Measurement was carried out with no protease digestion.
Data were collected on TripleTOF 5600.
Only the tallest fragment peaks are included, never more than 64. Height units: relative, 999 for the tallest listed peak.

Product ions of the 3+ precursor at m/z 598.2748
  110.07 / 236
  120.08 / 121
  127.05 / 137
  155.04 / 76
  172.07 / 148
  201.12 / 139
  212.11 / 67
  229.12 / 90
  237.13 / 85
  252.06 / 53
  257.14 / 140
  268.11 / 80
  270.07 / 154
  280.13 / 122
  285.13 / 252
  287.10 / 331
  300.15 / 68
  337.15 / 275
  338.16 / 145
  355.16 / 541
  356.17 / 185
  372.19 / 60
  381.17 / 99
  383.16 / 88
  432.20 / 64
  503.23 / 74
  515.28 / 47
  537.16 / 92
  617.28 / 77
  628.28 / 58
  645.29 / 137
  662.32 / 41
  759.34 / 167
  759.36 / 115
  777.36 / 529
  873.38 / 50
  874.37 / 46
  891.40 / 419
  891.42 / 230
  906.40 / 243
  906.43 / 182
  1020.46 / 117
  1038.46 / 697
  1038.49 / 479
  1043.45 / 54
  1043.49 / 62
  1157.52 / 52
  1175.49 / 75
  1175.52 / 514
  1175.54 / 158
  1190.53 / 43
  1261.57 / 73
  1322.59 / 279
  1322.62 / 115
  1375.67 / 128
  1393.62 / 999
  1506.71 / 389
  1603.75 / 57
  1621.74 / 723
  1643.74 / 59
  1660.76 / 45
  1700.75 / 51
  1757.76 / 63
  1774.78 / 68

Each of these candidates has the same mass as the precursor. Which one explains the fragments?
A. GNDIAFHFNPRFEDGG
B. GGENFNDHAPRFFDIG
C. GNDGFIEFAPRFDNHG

Option A, GNDIAFHFNPRFEDGG.

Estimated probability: 99%
Fragment ions:
110.07 H immonium
120.08 F immonium
155.04 b2-17
172.07 b2
201.12 int DI-28
229.12 int DI
257.14 int FH-28
270.07 b3-17
285.13 int FH
287.10 b3
300.15 int DIA
356.17 int AFH
383.16 b4-17
432.20 int FHF
503.23 int AFHF
515.28 int FNPR
645.29 int PRFED
759.34 y7-18
777.36 y7
873.38 y8-18
874.37 y8-17
891.40 y8
1020.46 y9-18
1038.46 y9
1157.52 y10-18
1175.52 y10
1322.59 y11
1393.62 y12
1506.71 y13
1603.75 y14-18
1621.74 y14
1643.74 b14-17
1660.76 b14
1700.75 b15-17